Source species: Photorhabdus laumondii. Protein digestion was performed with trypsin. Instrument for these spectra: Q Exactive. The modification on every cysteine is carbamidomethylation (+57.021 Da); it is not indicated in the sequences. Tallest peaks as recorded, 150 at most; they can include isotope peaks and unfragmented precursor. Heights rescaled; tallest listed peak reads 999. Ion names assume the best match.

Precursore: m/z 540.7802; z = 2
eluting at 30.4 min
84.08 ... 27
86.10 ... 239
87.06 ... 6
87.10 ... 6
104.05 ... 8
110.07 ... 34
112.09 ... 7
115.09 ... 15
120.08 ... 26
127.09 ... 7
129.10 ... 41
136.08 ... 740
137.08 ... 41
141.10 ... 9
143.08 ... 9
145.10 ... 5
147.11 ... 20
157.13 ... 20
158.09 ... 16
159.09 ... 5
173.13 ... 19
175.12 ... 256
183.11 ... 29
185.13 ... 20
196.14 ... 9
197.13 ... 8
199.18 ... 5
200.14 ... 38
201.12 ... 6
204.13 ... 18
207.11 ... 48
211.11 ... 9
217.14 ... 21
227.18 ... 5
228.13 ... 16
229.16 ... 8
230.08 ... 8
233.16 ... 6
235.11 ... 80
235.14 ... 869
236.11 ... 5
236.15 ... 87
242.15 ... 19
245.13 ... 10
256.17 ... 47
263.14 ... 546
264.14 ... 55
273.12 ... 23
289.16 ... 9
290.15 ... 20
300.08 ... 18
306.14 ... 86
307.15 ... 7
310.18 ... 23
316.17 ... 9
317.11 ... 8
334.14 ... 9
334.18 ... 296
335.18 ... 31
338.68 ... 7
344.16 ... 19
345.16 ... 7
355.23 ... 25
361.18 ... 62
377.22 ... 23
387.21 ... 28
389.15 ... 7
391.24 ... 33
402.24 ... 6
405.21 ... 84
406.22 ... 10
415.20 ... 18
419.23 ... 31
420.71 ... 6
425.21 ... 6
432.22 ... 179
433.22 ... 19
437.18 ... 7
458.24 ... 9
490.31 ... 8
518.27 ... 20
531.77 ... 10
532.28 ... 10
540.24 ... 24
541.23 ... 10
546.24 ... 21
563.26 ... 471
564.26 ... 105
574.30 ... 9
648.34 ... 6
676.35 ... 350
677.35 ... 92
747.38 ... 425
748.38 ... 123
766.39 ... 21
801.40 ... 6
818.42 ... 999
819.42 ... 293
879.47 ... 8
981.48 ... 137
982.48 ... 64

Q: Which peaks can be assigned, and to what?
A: y1 +R (175.12); y2 +D (290.15); y3 +A (361.18); y4 +A (432.22); y5 +M (563.26); y6 +I (676.35); y6(2+) (338.68); y7 +A (747.38); y8 +A (818.42); y9 +Y (981.48); b2 +VY (263.14); b3 +A (334.18); b4 +A (405.21); y1-NH3 (158.09); y2-NH3 (273.12); y3-NH3 (344.16); y4-NH3 (415.20); y5-NH3 (546.24); y8-NH3 (801.40); b2-H2O (245.13); b3-H2O (316.17); b4-H2O (387.21); a2 (235.14); a4 (377.22); internal AA-CO (115.09); internal AA (143.08); internal AI-CO (157.13); internal AI (185.13); internal YA-CO (207.11); internal YA (235.11); internal AAI (256.17); internal YAA (306.14); internal MAAD (389.15); internal YAAI (419.23); immonium L/I (86.10); immonium M (104.05); immonium R-NH3 (112.09); immonium Y (136.08); immonium L/I isotope (87.10); immonium Y isotope (137.08); internal YA isotope (236.11); a2 isotope (236.15); b2 isotope (264.14); internal YAA isotope (307.15); b3 isotope (335.18); y3-NH3 isotope (345.16); b4 isotope (406.22); y4 isotope (433.22); y5 isotope (564.26); y6 isotope (677.35); y7 isotope (748.38); y8 isotope (819.42); y9 isotope (982.48)

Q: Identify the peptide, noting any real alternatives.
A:
1) VYAAIMAADR, very strong, 99%

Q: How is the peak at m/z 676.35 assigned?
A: The signal at m/z 676.35 corresponds to y6, namely the last 6 residues (IMAADR), charge 1+.

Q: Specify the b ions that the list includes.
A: b2, b3 and b4.